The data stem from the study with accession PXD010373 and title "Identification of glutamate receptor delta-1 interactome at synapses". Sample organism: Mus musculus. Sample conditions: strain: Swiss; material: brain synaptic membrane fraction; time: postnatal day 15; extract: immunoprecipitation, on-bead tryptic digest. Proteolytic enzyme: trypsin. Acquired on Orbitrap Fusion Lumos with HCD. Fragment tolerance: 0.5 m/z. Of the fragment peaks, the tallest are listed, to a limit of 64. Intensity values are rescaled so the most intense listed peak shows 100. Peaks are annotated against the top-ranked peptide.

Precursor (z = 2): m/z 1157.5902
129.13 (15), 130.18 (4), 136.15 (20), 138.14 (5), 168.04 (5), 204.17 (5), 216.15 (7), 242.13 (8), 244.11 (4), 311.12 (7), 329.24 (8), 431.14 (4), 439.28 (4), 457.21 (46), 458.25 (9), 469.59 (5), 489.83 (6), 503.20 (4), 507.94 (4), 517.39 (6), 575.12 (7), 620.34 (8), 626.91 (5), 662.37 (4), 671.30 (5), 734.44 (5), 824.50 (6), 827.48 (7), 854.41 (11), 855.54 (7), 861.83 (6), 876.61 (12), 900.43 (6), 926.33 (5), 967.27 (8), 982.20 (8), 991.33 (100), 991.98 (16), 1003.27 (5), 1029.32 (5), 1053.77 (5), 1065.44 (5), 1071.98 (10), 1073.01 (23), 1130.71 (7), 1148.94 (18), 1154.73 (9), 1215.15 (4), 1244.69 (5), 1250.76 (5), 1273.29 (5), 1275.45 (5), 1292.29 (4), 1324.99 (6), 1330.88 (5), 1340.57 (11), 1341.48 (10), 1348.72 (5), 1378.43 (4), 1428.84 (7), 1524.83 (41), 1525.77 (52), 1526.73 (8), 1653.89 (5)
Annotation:
* 517.39 = y5
* 854.41 = y8 +SSY
* 1130.71 = y10 +YI
* 1340.57 = y12 +PI
* 1524.83 = y14 +PS
* 991.33 = y19++
* 1073.01 = y20++ +Y
* 431.14 = b4
* 575.12 = b6 +GS
* 1330.88 = b13-NH3
* 1148.94 = precursor-H2O++
* 136.15 = Y immonium
* 855.54 = y8 M+1
* 1341.48 = y12 M+1
Match: GLYPGSSKPSPIYISSYSSPAR (0.99)
Precursor error: +0.7 ppm
Share of listed intensity explained: 40%
Bond coverage: 9 of 21
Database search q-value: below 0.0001